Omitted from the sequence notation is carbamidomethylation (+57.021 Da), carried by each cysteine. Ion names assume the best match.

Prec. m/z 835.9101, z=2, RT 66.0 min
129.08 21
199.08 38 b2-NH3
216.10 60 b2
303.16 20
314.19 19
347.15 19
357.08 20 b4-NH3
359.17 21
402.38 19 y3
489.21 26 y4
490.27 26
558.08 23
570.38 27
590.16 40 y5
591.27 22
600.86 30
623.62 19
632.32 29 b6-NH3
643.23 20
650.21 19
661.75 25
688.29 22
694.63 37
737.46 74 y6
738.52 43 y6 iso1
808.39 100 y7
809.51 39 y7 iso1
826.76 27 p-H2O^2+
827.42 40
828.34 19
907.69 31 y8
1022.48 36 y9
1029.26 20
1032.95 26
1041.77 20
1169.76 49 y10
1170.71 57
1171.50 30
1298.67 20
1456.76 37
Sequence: SQGTQFDVAFTSNLR
ID confidence: near certain, 99%
Mods: none | Backbone bonds with an ion: 9 of 14

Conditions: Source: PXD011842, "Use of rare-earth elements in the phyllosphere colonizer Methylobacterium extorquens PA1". The sample was prepared from Methylorubrum extorquens PA1. Conditions of this sample: strain: PA1; material: bacterial cells. Peptides were produced with trypsin as the protease. Instrument: Orbitrap Fusion; fragmentation: HCD. Fragment m/z values are accurate only to about 0.5.